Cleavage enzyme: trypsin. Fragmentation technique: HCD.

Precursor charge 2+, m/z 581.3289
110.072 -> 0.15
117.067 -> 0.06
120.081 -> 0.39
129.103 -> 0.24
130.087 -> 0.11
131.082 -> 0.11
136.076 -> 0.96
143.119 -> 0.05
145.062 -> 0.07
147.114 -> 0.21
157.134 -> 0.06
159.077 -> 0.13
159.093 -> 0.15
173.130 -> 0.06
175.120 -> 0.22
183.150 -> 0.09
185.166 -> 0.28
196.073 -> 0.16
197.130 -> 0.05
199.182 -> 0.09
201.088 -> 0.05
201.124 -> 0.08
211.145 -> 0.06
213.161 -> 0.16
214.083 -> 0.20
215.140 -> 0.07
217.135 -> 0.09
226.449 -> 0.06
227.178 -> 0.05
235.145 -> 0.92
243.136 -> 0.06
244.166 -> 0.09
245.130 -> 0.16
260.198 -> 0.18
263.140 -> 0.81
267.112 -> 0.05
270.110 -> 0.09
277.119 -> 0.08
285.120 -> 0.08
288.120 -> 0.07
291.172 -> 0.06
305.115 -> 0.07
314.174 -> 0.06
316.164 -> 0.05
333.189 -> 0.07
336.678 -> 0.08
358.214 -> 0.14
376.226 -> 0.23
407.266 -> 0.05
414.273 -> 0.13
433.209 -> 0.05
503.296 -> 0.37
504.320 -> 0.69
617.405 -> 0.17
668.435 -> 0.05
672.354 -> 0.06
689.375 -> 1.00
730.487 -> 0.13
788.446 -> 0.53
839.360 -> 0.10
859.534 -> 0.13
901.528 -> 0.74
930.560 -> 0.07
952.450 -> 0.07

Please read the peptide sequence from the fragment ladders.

The precursor sits at m/z 581.3289 with charge 2+, so the neutral mass is 1160.643 Da.

y ladder from the C-terminus, baseline water + proton = 19.018:
y1 147.114: +128.096 = K
y2 260.198: +113.084 = L/I
y3 407.266: +147.068 = F
y4 504.320: +97.054 = P
y5 617.405: +113.085 = L/I
y6 730.487: +113.082 = L/I
y7 859.534: +129.047 = E
y8 930.560: +71.026 = A
Gap between the last y ion and the whole peptide (MH+): 231.09 = a mass that would fit C + K

These steps get as far as [231.09 Da]AELLPFLK, leaving the gaps open. Read L as L or I.

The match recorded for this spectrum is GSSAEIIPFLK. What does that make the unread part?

Gap 231.09 -> GSS (231.086)
Whole peptide: calculated 1160.644 Da, measured 1160.643.

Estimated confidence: firm, 99%
Peak assignments: 147.114 y1 | 260.198 y2 | 407.266 y3 | 504.320 y4 | 617.405 y5 | 730.487 y6 | 859.534 y7 | 930.560 y8 | 145.062 b2 | 129.103 y1-H2O | 130.087 y1-NH3 | 214.083 b3-H2O | 285.120 b4-H2O | 117.067 a2 | 270.110 internal-SAE-H2O | 288.120 internal-SAE | 314.174 internal-AEI | 358.214 internal-IPF | 120.081 immonium F